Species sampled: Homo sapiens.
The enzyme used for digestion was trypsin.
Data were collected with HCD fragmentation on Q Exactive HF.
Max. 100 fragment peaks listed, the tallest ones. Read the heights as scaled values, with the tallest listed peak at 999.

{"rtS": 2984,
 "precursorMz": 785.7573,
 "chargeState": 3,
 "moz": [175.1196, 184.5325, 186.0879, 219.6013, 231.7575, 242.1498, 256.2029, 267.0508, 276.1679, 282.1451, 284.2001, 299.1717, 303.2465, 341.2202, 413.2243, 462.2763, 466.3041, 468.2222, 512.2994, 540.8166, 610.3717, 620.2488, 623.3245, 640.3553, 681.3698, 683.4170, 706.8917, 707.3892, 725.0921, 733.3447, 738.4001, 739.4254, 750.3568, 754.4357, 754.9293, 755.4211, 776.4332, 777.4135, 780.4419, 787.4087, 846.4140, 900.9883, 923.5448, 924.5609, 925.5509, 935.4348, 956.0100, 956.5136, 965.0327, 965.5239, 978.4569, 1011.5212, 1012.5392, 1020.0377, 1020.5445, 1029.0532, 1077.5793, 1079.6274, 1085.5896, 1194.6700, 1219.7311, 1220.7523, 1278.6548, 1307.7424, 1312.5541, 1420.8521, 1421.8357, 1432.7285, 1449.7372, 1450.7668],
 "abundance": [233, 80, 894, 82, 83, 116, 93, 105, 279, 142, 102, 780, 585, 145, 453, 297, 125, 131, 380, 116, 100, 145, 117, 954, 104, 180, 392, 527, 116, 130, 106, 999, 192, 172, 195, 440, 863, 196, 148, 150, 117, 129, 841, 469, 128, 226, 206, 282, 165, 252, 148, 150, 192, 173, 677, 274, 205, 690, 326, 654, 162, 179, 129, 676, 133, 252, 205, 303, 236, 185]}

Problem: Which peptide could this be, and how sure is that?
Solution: NALQQENHIIDGVK[Propionyl]VQVHTR 90%

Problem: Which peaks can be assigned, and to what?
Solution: 739.4254 y6; 640.3553 y5; 186.0879 b2; 923.5448 y7; 299.1717 b3; 1079.6274 y9; 1020.5445 y17-17(2+); 1307.7424 y11; 1194.6700 y10; 413.2243 y3; 512.2994 y4; 1085.5896 y18(2+); 1432.7285 b13; 462.2763 y7(2+); 956.5136 y16-17(2+); 276.1679 y2; 1029.0532 y17(2+); 1420.8521 y12; 175.1196 y1; 935.4348 b8; 956.0100 y16-18(2+); 1020.0377 y17-18(2+); 965.0327 y16(2+); 341.2202 GVK[Propionyl] internal; 282.1451 b3-17; 468.2222 b8(2+); 900.9883 y15(2+); 623.3245 y5-17; 242.1498 LQ internal; 284.2001 VK[Propionyl] internal; 256.2029 VK[Propionyl]-28 internal